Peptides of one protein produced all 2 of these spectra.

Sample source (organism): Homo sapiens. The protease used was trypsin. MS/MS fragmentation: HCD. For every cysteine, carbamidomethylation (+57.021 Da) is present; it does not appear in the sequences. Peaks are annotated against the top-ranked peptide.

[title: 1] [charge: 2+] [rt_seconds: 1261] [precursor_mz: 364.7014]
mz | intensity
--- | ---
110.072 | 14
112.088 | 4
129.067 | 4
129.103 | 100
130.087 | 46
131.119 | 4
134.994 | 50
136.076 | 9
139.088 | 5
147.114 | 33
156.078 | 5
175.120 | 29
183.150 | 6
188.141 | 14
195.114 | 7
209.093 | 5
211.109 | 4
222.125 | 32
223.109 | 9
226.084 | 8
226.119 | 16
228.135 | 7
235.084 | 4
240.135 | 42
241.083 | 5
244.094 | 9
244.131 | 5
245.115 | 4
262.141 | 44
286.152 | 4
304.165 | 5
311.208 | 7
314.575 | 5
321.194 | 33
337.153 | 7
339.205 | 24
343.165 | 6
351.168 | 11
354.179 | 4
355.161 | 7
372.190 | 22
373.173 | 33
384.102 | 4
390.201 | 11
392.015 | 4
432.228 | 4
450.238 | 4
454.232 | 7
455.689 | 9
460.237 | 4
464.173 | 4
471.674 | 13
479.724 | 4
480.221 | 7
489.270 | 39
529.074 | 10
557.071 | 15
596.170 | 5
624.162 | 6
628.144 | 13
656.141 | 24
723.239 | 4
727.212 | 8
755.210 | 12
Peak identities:
y1 +K: 147.114
y2 +D: 262.141
y3 +Q: 390.201
y4 +V: 489.270
b2 +[Gln->pyro-Glu]-QK: 240.135
b3 +V: 339.205
y1-18: 129.103
y1-17: 130.087
y2-18: 244.131
y2-17: 245.115
y3-18: 372.190
y3-17: 373.173
b2-18: 222.125
b2-17: 223.109
b3-18: 321.194
b4-17: 450.238
a3: 311.208
internal VQ: 228.135
internal QD: 244.094
internal VQD: 343.165
Shortlist:
- [Gln->pyro-Glu]-QKVQDK 98%

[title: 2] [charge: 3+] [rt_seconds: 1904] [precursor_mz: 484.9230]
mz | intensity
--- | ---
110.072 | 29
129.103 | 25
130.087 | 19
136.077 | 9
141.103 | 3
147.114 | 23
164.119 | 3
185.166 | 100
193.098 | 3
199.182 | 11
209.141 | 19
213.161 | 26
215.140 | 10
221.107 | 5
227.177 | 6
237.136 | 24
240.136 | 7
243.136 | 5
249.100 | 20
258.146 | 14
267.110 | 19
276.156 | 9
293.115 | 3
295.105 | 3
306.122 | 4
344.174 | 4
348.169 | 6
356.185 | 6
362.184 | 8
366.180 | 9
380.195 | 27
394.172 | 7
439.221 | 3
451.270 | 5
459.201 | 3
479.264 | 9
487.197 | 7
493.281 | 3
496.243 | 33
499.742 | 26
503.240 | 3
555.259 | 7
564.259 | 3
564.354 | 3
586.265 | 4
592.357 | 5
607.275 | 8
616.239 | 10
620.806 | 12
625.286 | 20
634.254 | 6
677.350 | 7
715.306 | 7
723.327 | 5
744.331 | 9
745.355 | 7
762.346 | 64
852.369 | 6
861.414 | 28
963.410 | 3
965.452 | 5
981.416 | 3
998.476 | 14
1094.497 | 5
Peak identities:
y1 +K: 147.114
y2 +E: 276.156
y3 +Y: 439.221
y4 +G: 496.243
y5 +E: 625.286
y6 +H: 762.346
y7 +V: 861.414
y8 +H: 998.476
y8(2+): 499.742
y9(2+) +Q[Deamidated]: 564.259
y10(2+) +L: 620.806
y11(2+) +L: 677.350
b2 +VL: 213.161
b8(2+): 479.264
y1-18: 129.103
y1-17: 130.087
y2-18: 258.146
y5-18: 607.275
y6-18: 744.331
y9-18(2+): 555.259
a2: 185.166
internal LL-28: 199.182
internal HV-28: 209.141
internal LQ[Deamidated]-28: 215.140
internal LL: 227.177
internal HV: 237.136
internal LQ[Deamidated]: 243.136
internal Q[Deamidated]H: 267.110
internal YE: 293.115
internal Q[Deamidated]HV: 366.180
internal LQ[Deamidated]H: 380.195
internal HEGY: 487.197
internal LLQ[Deamidated]H: 493.281
internal Q[Deamidated]HVH: 503.240
imm H: 110.072
imm Y: 136.077
Shortlist:
- VLLQ[Deamidated]HVHEGYEK 99%

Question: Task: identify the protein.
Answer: E3 ubiquitin-protein ligase ARIH1 (ARIH1, Q9Y4X5).

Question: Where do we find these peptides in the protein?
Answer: QKVQDK (523-528), VLLQHVHEGYEK (538-549).

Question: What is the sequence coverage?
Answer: They cover 3% of the protein, 18 of its 557 residues.